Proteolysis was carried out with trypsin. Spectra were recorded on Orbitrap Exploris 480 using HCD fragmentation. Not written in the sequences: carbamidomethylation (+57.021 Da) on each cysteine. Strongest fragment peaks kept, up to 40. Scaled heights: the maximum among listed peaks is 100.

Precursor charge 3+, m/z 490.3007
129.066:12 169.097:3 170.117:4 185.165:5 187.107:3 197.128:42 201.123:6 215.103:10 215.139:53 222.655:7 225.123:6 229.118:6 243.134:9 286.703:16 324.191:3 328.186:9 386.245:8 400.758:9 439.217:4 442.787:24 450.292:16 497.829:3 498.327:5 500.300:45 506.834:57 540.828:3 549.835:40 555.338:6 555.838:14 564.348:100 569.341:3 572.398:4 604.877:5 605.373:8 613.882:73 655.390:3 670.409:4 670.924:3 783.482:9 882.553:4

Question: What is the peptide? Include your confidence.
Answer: EIVDLVLDRIRK - firm

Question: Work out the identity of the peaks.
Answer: y9++ (564.348); y10++ (613.882); y8++ (506.834); a2 (215.139); y4++ (286.703); y7++ (450.292); y9-NH3++ (555.838); internal VD (215.103); y6-NH3 (783.482); internal IVD (328.186); y6++ (400.758); b2 (243.134); y10-NH3++ (605.373); internal DL-CO (201.123); b2-H2O (225.123); y9-H2O++ (555.338); internal DL (229.118); y10-H2O++ (604.877); y7-NH3 (882.553); b4-H2O (439.217); y4 (572.398); b3-H2O (324.191); internal VD-CO (187.107); y8-H2O++ (497.829)

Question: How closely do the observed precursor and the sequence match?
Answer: m/z (calc) = 490.2997; error = +2.0 ppm.

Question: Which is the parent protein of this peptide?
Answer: Tubulin alpha chain (LOC113497986, A0A2H4WW89), residues 113 to 124.

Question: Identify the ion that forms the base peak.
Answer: At m/z 564.348 the ion is y9++, which denotes the last 9 residues (DLVLDRIRK), charge 2+.